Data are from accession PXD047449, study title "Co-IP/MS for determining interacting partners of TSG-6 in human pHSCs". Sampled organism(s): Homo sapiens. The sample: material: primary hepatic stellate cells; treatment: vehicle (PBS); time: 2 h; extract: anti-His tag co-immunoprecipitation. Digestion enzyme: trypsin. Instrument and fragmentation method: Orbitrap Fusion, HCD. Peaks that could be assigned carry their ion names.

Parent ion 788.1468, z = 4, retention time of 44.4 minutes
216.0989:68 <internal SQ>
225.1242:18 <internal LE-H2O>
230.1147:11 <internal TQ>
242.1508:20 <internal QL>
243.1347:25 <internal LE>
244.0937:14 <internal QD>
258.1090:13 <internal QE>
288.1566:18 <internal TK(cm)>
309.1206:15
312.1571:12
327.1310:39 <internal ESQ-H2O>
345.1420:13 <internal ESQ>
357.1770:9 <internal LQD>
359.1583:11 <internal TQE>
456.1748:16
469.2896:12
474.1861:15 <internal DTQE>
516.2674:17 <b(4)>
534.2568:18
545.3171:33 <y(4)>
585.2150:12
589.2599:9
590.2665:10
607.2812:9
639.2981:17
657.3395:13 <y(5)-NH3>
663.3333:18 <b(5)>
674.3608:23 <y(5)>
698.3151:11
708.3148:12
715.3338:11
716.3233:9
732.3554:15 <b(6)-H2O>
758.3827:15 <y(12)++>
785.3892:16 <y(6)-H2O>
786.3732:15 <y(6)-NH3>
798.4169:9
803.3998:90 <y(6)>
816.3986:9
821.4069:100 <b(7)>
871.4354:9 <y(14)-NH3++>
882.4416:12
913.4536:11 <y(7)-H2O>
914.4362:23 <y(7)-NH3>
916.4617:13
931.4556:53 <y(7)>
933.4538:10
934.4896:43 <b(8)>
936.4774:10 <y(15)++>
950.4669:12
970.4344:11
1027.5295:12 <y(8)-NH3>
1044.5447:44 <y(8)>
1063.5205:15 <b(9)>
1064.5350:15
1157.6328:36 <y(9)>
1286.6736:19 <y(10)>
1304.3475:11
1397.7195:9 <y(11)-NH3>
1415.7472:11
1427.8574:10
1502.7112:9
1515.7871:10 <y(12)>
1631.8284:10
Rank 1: LTK(cm)DFSALESQLQDTQELLQEENRQK
Est. probability: 70%
Alternative assignments: nothing close
Precursor neutral mass: 3148.558 Da